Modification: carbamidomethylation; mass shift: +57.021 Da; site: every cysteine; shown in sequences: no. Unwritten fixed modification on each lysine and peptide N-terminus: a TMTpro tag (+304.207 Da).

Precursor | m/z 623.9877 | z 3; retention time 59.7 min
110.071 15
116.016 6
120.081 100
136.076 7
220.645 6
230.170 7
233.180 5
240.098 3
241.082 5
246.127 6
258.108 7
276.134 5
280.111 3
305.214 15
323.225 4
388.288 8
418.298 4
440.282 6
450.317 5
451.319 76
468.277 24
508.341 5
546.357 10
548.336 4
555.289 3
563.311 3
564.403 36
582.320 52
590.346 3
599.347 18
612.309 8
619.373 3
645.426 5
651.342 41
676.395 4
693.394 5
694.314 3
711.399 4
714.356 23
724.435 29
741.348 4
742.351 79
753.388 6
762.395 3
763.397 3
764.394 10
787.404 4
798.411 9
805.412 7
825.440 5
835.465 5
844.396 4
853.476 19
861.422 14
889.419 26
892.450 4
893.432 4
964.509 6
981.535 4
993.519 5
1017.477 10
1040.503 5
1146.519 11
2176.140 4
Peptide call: YNCFQECLK
Assignment confidence: almost certain, 99%
Elemental formula: C70[13C]14H130N16[15N]4O23S2
Theoretical neutral mass: 1868.9410 Da
Mass error: +0.1 ppm
Bond coverage: 8 of 8
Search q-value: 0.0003
Source protein: Isoleucine--tRNA ligase, cytoplasmic (Iars1, F1LS86)
Observed mass: 1868.941 Da
Labelled peaks:
451.32  y(1)
564.40  y(2)
724.44  y(3)
853.48  y(4)
981.54  y(5)
468.28  b(1)
582.32  b(2)
742.35  b(3)
889.42  b(4)
1017.48  b(5)
1146.52  b(6)
835.47  y(4)-H2O
964.51  y(5)-NH3
440.28  a(1)
714.36  a(3)
861.42  a(4)
240.10  int. QE-H2O
258.11  int. QE
276.13  int. FQ
120.08  immonium F
136.08  immonium Y
305.21  cleaved tag

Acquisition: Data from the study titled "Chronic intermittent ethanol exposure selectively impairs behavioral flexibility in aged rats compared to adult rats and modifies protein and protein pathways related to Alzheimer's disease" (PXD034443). Origin (species): Rattus norvegicus. Sample details: material: hippocampus; time: aged (70 weeks old at start); tmt mix: ethanol gavage and water gavage rats; fraction: 17. Peptides were generated by digestion with trypsin. What were the spectra measured on? Q Exactive HF.